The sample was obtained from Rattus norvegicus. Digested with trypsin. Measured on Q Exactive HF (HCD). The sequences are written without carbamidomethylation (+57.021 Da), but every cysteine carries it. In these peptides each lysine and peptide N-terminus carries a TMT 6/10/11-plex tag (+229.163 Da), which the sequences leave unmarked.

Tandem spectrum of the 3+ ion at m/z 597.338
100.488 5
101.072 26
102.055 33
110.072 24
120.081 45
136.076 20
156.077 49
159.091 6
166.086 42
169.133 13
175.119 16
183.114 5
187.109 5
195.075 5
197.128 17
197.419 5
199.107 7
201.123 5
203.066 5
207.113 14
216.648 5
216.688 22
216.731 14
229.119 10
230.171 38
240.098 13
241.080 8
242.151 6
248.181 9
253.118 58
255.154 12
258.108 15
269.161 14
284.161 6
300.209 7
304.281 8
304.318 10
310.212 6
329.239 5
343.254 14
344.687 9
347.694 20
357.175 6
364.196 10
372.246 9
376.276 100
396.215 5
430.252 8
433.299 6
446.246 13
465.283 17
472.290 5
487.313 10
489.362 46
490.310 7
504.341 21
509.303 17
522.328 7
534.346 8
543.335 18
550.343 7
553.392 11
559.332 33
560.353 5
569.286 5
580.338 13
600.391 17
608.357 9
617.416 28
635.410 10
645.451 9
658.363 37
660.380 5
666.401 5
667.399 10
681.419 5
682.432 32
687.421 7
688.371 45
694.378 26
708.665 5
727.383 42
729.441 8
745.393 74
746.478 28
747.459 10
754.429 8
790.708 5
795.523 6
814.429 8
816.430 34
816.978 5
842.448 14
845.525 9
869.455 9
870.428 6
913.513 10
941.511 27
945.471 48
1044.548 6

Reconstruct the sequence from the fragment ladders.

Neutral mass 1788.992 Da (precursor m/z 597.338, 3+).

Reading from the C-terminal end, the y series starts at water plus a proton (19.018):
y1 376.276: +357.258 = K(+229.16)
y2 489.362: +113.086 = L/I
y3 617.416: +128.054 = Q
y5 845.525: +228.109 = possibly D + L/I, or E + V, or M + P
End of the y ladder to MH+: 944.47 = an unread stretch

The b ions, taken from the N-terminus, build up from a proton (1.007):
b2 446.246: +445.239 = possibly D + T, or E + S, after taking off the terminal +229.16
b3 559.332: +113.086 = L/I
b4 688.371: +129.039 = E
b5 816.430: +128.059 = Q
b6 945.471: +129.041 = E
b7 1044.548: +99.077 = V

From b 1044.548, y 617.416 and the neutral mass: 129.04 = E

These steps get as far as [gap 445.239]LEQEVEQLK, leaving the gaps open. I and L are not distinguished.

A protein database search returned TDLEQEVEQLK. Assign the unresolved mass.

445.239 Da is [TMT6plex]-TD, whose residues add up to 445.238.
Whole peptide: calculated 1788.987 Da, measured 1788.992.

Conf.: almost certain, 99%
Peak annotations: {"y1": 376.276, "y2": 489.362, "y3": 617.416, "y5": 845.525, "b2": 446.246, "b3": 559.332, "b4": 688.371, "b5": 816.430, "b6": 945.471, "b7": 1044.548, "y3-NH3": 600.391, "y4-NH3": 729.441, "a4": 660.380, "internal-QEV": 357.175, "imm. Q": 101.072, "imm. E": 102.055, "whole tag": 230.171}